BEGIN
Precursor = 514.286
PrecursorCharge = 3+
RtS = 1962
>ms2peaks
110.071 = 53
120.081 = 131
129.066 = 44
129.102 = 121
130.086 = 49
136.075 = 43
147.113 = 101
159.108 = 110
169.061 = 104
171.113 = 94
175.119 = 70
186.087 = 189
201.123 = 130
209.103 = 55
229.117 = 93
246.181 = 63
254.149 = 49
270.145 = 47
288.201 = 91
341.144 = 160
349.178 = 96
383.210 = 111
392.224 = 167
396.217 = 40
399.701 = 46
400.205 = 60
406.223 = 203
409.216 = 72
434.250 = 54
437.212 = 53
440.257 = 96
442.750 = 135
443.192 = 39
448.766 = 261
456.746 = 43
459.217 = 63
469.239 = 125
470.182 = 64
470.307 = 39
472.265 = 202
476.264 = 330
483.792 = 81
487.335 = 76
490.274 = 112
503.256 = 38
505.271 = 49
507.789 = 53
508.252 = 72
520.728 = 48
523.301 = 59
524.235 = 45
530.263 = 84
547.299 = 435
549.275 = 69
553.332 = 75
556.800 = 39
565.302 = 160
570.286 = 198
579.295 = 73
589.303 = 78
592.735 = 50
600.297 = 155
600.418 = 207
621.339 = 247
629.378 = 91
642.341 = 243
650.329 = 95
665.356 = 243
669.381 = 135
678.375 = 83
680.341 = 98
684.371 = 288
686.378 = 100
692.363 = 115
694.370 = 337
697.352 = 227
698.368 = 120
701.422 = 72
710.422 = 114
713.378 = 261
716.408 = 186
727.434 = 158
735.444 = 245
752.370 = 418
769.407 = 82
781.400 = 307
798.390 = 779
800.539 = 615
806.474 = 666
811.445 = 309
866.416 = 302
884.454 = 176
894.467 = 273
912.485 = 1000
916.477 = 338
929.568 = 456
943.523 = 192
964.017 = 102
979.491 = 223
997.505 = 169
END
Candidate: GQILDAHAAAFSLVK
Certainty: 0.99
Modifications: none
Annotated peaks: {"imm(H)": 110.071, "imm(F)": 120.081, "y1-H2O": 129.102, "y1-NH3": 130.086, "y1": 147.113, "b2-NH3": 169.061, "b2": 186.087, "y2": 246.181, "y10 2+": 507.789, "y11 2+": 565.302, "y13-H2O 2+": 669.381, "y7": 735.444, "y8": 806.474}

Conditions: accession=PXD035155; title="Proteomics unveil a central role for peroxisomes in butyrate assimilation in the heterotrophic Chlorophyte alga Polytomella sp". The sample analysed here came from Polytomella sp. SAG 198.80. The sample: strain: SAG 198.80; material: cells; medium: HBP medium with butyrate (1 gC/L); time: exponential growth phase. Peptides were generated by digestion with trypsin. Measurements were performed with Q Exactive HF as the instrument.